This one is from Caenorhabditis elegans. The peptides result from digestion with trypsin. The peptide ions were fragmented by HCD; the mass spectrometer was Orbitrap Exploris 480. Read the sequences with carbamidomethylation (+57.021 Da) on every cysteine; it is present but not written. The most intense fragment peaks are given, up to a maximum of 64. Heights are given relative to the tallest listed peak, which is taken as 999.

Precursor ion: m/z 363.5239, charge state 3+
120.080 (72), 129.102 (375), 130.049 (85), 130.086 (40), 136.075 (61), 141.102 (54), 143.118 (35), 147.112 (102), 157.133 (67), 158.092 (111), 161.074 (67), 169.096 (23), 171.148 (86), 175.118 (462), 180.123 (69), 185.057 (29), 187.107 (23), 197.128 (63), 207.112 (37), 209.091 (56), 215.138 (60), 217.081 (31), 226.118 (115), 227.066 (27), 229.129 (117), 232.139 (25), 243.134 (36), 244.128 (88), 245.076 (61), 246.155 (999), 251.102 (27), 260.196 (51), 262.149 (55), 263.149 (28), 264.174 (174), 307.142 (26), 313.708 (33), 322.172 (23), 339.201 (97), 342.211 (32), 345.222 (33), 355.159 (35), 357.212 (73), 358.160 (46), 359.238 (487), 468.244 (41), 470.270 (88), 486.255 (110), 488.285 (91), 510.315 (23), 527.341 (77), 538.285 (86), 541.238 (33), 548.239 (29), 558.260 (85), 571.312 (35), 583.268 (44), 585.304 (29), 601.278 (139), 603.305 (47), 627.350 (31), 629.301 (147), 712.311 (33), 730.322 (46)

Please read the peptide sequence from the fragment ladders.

The 3+ precursor ion, m/z 363.5239, has neutral mass 1087.550 Da.

y ions read from the C-terminal end; the starting point is water plus a proton (19.018):
y1 175.118: +156.100 = R
y2 246.155: +71.037 = A
y3 359.238: +113.083 = L/I
y4 488.285: +129.047 = E
y5 603.305: +115.020 = D
Last y ion to MH+: 485.25 = a gap, not read here

b series read N-terminus first; origin at a proton (1.007):
b2 244.128: +243.121 = a gap that could be D + K, or G + W, or R + S
b3 357.212: +113.084 = L/I
b4 486.255: +129.043 = E
b5 601.278: +115.023 = D
b6 730.322: +129.044 = E
Delta mass, final b ion to full peptide (MH+ minus water): 340.22 = a gap, not read here

Putting the steps together: [gap 243.121]LEDELAR. This is not a full sequence. L stands for leucine or isoleucine, which have the same mass.

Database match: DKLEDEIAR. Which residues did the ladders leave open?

243.121 Da is DK, whose residues add up to 243.122.
Total: 1087.551 Da calculated, 1087.550 Da from the precursor.

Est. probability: 99%
Peak annotations: 158.092 (y1-NH3); 175.118 (y1); 180.123 (y3 2+); 215.138 (internal LE-CO); 217.081 (internal ED-CO); 226.118 (b2-H2O); 227.066 (internal ED-H2O); 229.129 (y2-NH3); 243.134 (internal LE); 244.128 (b2); 245.076 (internal ED); 246.155 (y2); 339.201 (b3-H2O); 342.211 (y3-NH3); 357.212 (b3); 358.160 (y6-NH3 2+); 359.238 (y3); 468.244 (b4-H2O); 470.270 (y4-H2O); 486.255 (b4); 488.285 (y4); 583.268 (b5-H2O); 601.278 (b5); 603.305 (y5); 712.311 (b6-H2O); 730.322 (b6)